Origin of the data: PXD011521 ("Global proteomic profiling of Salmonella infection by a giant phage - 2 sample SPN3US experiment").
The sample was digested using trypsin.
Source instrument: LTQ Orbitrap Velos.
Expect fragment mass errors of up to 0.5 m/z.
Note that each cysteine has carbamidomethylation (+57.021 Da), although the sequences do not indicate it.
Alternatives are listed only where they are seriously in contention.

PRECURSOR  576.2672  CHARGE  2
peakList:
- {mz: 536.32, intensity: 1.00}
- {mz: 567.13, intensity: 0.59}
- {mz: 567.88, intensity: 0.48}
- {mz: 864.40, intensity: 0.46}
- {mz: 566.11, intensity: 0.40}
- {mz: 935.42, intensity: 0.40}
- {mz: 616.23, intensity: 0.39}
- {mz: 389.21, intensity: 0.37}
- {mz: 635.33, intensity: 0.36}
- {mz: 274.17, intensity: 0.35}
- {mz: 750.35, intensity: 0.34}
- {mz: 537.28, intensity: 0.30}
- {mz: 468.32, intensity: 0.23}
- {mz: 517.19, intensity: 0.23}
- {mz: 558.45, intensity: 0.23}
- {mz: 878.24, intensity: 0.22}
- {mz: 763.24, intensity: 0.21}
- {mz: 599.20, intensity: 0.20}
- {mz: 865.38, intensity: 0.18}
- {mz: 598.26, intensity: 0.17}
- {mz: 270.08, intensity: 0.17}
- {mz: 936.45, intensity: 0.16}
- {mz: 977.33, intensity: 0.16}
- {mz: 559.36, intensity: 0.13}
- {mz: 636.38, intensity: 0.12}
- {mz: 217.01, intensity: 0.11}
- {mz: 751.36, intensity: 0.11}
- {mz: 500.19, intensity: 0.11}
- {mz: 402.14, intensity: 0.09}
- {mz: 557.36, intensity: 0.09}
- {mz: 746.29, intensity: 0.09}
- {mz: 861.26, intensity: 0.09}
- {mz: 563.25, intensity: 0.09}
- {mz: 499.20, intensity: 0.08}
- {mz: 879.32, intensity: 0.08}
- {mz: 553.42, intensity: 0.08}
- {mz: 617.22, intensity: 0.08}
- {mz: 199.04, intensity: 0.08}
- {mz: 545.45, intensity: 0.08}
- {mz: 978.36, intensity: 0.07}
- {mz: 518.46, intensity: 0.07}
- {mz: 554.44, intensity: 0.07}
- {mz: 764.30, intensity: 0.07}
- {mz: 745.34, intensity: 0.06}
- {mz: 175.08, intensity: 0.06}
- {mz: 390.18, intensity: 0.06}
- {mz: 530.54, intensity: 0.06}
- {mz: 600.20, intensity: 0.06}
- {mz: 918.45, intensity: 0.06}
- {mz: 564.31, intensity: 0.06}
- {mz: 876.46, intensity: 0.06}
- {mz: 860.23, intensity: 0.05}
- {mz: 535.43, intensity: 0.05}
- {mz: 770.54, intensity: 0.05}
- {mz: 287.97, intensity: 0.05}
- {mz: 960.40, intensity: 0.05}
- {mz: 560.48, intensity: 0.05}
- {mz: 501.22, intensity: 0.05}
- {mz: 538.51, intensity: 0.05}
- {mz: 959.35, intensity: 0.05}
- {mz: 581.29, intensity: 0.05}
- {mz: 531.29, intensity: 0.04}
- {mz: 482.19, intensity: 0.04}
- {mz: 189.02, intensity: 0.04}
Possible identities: {"DTANDVFDVR": "99%"}
Modified residues: none
Elemental formula: C48H74N14O19
Theoretical neutral mass: 1150.5255 Da
Share of listed intensity explained: 79%
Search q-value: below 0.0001
Measured neutral mass: 1150.520 Da
Order not fixed by the main ion series: D1-T2
Marked peaks: y1 175.08, y2 274.17, y3 389.21, y4 536.32, y5 635.33, y6 750.35, y7 864.40, y8 935.42, y8^2 468.32, b2 217.01, b3 287.97, b4 402.14, b5 517.19, b6 616.23, b7 763.24, b8 878.24, b9 977.33, y8-NH3 918.45, b2-H2O 199.04, b3-H2O 270.08, b5-H2O 499.20, b5-NH3 500.19, b6-H2O 598.26, b6-NH3 599.20, b7-H2O 745.34, b7-NH3 746.29, b8-H2O 860.23, b8-NH3 861.26, b9-H2O 959.35, b9-NH3 960.40, a2 189.02, precursor-H2O^2 567.13, y3 13C 390.18, b5-NH3 13C 501.22, y4 13C 537.28, b6-NH3 13C 600.20, b6 13C 617.22, y5 13C 636.38, y6 13C 751.36, b7 13C 764.30, y7 13C 865.38, b8 13C 879.32, y8 13C 936.45, b9 13C 978.36